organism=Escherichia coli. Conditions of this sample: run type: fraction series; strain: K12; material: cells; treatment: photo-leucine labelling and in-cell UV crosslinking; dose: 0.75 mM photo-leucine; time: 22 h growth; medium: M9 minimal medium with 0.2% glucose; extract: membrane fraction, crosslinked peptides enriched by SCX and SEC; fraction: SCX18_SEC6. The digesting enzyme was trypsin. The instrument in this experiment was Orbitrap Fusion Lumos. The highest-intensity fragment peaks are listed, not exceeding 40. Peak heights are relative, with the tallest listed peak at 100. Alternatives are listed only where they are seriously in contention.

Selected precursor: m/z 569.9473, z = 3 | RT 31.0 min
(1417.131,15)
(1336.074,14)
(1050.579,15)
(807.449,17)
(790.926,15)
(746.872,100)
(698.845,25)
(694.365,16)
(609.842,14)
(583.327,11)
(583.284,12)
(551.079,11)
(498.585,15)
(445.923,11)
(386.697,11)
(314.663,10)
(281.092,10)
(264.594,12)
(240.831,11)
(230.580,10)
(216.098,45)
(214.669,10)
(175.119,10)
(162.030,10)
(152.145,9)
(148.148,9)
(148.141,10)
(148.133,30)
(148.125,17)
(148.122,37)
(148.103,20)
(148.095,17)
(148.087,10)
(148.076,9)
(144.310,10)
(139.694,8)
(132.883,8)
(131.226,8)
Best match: SQPNAC(cam)DKLFSVWR [fairly high]
Modified residues: carbamidomethylation on C6; Theoretical neutral mass: 1706.8199 Da; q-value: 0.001; From protein: Soluble lytic murein transglycosylase (slt, P0AGC4); Position in protein: 161-174; Species: Escherichia coli; Observed mass: 1706.820 Da; Order taken from the database: S1-Q2, P3-C6, D7-K8, F10-W13
Interpreted peaks: 746.872: y12²⁺ | 216.098: b2 | 807.449: y6 | 694.365: y5 | 1050.579: y8 | 175.119: y1